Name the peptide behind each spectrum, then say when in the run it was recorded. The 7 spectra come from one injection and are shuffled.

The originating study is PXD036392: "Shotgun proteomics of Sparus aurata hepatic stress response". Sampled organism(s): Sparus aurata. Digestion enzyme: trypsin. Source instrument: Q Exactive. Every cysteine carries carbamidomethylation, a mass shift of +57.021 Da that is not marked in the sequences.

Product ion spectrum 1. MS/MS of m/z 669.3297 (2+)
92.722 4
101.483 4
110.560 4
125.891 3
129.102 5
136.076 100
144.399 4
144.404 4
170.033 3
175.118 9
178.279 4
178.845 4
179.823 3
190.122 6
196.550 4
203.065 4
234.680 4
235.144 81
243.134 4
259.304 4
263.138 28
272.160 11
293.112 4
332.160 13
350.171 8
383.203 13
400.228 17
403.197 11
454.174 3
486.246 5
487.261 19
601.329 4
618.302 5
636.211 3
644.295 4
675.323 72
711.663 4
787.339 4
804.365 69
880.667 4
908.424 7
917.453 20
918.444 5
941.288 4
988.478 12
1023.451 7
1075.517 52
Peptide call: YVSAIEGMSPQR
Est. probability: 99%
Ion assignments:
* 136.076 = immonium Y
* 235.144 = a2
* 675.323 = y6
* 804.365 = y7
* 1075.517 = y10
* 263.138 = b2
* 917.453 = y8
* 487.261 = y4
* 400.228 = y3
* 332.160 = b3-H2O
* 383.203 = y3-NH3
* 988.478 = y9
* 403.197 = b4-H2O
* 272.160 = internal SAI
* 175.118 = y1
* 350.171 = b3
* 618.302 = y5
* 787.339 = y7-NH3
* 243.134 = internal IE
Retention time: 56.0 min

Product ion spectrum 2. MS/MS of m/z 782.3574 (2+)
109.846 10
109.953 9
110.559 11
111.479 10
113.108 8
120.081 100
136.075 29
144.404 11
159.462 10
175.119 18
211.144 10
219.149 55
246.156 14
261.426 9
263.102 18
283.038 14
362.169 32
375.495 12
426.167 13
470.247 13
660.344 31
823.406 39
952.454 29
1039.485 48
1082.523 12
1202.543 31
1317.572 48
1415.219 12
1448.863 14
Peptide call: VFDYSEYWEVAR
Est. probability: 99%
Ion assignments:
* 120.081 = immonium F
* 219.149 = a2
* 1039.485 = y8
* 1317.572 = y10
* 823.406 = y6
* 362.169 = b3
* 1202.543 = y9
* 660.344 = y5
* 952.454 = y7
* 136.075 = immonium Y
* 175.119 = y1
* 263.102 = internal FD
* 246.156 = y2
* 426.167 = internal FDY
Retention time: 118.2 min

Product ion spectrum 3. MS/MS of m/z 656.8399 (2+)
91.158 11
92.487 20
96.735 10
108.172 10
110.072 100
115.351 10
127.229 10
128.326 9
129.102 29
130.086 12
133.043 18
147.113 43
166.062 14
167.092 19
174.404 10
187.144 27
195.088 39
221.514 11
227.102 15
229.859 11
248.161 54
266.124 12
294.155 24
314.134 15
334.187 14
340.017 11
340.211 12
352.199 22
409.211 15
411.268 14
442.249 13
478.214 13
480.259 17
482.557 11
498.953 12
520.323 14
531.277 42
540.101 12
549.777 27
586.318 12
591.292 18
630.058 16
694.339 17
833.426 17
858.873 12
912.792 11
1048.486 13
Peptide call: TLHQEILDDTK
Est. probability: 99%
Ion assignments:
* 110.072 = immonium H
* 248.161 = y2
* 147.113 = y1
* 129.102 = y1-H2O
* 187.144 = a2
* 549.777 = y9++
* 352.199 = b3
* 591.292 = y5
* 480.259 = b4
* 833.426 = y7
* 334.187 = b3-H2O
* 1048.486 = b9-NH3
* 478.214 = y4
* 266.124 = internal HQ
* 130.086 = y1-NH3
Probably mixed in: GHVLLHCTPEQYPESAK, charge 3, m/z 655.99; its peaks: b2 195.088, b3 294.155, b5 520.323, y5 531.277, y6 694.339
Retention time: 34.9 min

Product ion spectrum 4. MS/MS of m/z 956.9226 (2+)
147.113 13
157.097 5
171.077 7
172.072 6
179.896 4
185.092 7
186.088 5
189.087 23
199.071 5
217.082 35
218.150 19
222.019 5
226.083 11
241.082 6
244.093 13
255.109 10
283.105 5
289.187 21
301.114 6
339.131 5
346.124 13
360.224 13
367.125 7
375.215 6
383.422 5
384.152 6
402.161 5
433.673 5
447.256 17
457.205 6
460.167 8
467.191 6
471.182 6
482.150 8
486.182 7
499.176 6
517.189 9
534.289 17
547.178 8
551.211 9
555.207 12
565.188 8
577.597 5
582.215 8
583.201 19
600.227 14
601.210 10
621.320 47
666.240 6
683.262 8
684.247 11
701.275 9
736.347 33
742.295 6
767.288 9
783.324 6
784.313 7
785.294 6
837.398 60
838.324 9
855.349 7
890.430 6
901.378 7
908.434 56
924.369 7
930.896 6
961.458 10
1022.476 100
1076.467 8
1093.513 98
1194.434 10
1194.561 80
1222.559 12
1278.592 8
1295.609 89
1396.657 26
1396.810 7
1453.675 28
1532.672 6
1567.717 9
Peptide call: SEENGTTTANATDSSSAAAK
Est. probability: 99%
Ion assignments:
* 1022.476 = y11
* 1093.513 = y12
* 1295.609 = y14
* 1194.561 = y13
* 837.398 = y9
* 908.434 = y10
* 621.320 = y7
* 217.082 = b2
* 736.347 = y8
* 1453.675 = y16
* 1396.657 = y15
* 189.087 = a2
* 289.187 = y3
* 218.150 = y2
* 534.289 = y6
* 447.256 = y5
* 600.227 = b6-H2O
* 346.124 = b3
* 147.113 = y1
* 360.224 = y4
* 244.093 = internal EN
* 226.083 = internal EN-H2O
* 601.210 = b6-NH3
* 701.275 = b7-H2O
* 517.189 = b5
* 1567.717 = y17
* 460.167 = b4
* 1278.592 = y14-NH3
* 890.430 = y10-H2O
* 301.114 = internal ENG
* 499.176 = b5-H2O
* 172.072 = internal NG
* 199.071 = b2-H2O
* 186.088 = internal AN
* 283.105 = internal ENG-H2O
* 402.161 = internal ENGT
Retention time: 19.7 min

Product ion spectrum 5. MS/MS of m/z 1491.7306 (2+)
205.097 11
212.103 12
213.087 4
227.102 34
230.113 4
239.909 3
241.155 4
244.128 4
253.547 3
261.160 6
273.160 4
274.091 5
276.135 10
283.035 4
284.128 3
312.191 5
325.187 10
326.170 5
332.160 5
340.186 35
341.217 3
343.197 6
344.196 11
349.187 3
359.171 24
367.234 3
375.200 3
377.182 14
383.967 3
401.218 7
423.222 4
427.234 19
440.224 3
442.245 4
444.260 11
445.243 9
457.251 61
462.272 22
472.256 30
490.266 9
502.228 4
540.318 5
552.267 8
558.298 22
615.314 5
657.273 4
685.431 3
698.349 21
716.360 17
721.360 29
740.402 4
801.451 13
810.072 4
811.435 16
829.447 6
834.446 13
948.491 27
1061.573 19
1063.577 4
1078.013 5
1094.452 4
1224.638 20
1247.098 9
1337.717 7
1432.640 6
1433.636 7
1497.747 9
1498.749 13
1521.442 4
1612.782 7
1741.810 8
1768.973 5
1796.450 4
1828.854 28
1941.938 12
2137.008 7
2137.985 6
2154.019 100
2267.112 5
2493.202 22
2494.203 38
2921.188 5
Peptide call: FGATLPEIPDISEDCLYLNIYTPANR
Est. probability: 99%
Ion assignments:
* 2154.019 = y18
* 457.251 = y4
* 2494.203 = y21 M+1
* 340.186 = internal LPE
* 227.102 = internal PE
* 472.256 = b5-H2O
* 721.360 = y6
* 1828.854 = y15
* 948.491 = y8
* 359.171 = b4-H2O
* 558.298 = y5
* 462.272 = a5
* 2493.202 = y21
* 698.349 = b7-H2O
* 1224.638 = y10
* 1061.573 = y9
* 716.360 = b7
* 811.435 = b8-H2O
* 377.182 = b4
* 834.446 = y7
* 1498.749 = y12 M+1
* 801.451 = a8
* 212.103 = internal GAT-H2O
* 1941.938 = y16
* 205.097 = b2
* 276.135 = b3
* 1247.098 = y21++
* 1497.747 = y12
* 490.266 = b5
* 1741.810 = y14
* 552.267 = internal PEIPD
* 1337.717 = y11
* 1612.782 = y13
* 2137.008 = y18-NH3
* 829.447 = b8
* 343.197 = internal GATL
* 2267.112 = y19
* 312.191 = internal TLP
* 326.170 = internal IPD
* 230.113 = internal GAT
* 657.273 = internal PDISED
* 213.087 = internal PD
* 440.224 = y4-NH3
* 341.217 = internal LNI
* 349.187 = a4
Retention time: 145.7 min

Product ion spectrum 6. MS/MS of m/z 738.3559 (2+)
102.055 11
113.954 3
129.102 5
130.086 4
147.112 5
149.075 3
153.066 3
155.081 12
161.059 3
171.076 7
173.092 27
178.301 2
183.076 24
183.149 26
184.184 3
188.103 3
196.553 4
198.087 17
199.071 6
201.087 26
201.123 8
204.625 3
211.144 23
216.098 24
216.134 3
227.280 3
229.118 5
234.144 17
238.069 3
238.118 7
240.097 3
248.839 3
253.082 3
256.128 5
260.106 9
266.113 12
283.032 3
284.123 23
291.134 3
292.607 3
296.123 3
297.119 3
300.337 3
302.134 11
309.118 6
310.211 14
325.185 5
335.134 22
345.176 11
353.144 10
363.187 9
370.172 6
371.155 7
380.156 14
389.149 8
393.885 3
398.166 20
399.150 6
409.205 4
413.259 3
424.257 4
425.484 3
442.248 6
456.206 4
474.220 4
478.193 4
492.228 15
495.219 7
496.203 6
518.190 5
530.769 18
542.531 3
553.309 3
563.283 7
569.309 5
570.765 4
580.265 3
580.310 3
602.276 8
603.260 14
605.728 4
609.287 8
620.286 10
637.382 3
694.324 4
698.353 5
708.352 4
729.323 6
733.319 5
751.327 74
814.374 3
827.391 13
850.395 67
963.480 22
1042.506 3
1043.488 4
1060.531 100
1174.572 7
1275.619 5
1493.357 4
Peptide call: EATNPLVMQEESK
Est. probability: 99%
Ion assignments:
* 1060.531 = y9
* 751.327 = y6
* 850.395 = y7
* 173.092 = a2
* 183.149 = internal PL-CO
* 201.087 = b2
* 216.098 = internal TN
* 183.076 = b2-H2O
* 211.144 = internal PL
* 284.123 = b3-H2O
* 963.480 = y8
* 398.166 = b4-H2O
* 530.769 = y9++
* 234.144 = y2
* 198.087 = internal TN-H2O
* 492.228 = y4
* 310.211 = internal PLV
* 603.260 = y5-NH3
* 102.055 = a1
* 302.134 = b3
* 345.176 = y3-H2O
* 620.286 = y5
* 363.187 = y3
* 260.106 = internal MQ
* 602.276 = y5-H2O
* 389.149 = internal MQE
* 609.287 = b6-NH3
* 495.219 = b5-H2O
* 1174.572 = y10
* 399.150 = b4-NH3
* 496.203 = b5-NH3
* 129.102 = y1-H2O
* 325.185 = internal NPL
* 698.353 = internal PLVMQE
* 569.309 = internal PLVMQ
* 147.112 = y1
* 733.319 = y6-H2O
* 518.190 = internal MQEE
* 1275.619 = y11
* 424.257 = internal NPLV
* 474.220 = y4-H2O
* 708.352 = b7-NH3
* 130.086 = y1-NH3
* 216.134 = y2-H2O
* 188.103 = internal TN-CO
Retention time: 52.0 min

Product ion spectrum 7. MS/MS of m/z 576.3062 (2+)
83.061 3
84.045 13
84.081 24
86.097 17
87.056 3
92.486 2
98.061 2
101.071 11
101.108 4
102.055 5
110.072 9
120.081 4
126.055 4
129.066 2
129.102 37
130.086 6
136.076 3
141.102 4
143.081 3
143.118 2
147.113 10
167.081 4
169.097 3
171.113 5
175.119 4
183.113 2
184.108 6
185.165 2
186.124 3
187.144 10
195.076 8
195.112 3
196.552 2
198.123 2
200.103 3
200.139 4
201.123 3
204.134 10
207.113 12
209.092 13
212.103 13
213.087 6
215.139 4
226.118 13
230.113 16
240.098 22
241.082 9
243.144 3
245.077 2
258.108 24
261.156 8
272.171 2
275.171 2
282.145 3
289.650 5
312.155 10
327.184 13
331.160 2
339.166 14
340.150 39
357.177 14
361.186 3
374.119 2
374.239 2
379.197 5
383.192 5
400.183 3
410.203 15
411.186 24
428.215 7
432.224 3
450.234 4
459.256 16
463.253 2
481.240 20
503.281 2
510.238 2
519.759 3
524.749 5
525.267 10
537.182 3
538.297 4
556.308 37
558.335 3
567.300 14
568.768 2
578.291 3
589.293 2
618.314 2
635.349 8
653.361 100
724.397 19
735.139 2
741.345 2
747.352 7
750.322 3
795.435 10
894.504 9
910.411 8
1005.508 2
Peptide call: QEVAAPPPSAGK
Est. probability: 99%
Ion assignments:
* 653.361 = y7
* 340.150 = b3-NH3
* 129.102 = y1-H2O
* 556.308 = y6
* 411.186 = b4-NH3
* 84.081 = immonium K-NH3
* 258.108 = b2
* 240.098 = b2-H2O
* 481.240 = b5-H2O
* 724.397 = y8
* 230.113 = a2
* 459.256 = y5
* 410.203 = b4-H2O
* 339.166 = b3-H2O
* 567.300 = parent-H2O++
* 357.177 = b3
* 327.184 = y7++
* 84.045 = immonium E-H2O
* 101.071 = a1
* 795.435 = y9
* 147.113 = y1
* 204.134 = y2
* 894.504 = y10
* 241.082 = b2-NH3
* 635.349 = y7-H2O
* 428.215 = b4
* 130.086 = y1-NH3
* 171.113 = internal VA
* 379.197 = internal PPPS
* 102.055 = immonium E
* 450.234 = internal PPPSA
* 141.102 = internal AP-CO
* 538.297 = y6-H2O
* 101.108 = immonium K
* 186.124 = y2-H2O
* 195.112 = internal PP
* 282.145 = internal PPS
* 169.097 = internal AP
* 143.081 = internal AA
* 578.291 = b6-H2O
* 275.171 = y3
* 129.066 = internal AG
* 143.118 = internal VA-CO
* 1005.508 = b11
Retention time: 20.9 min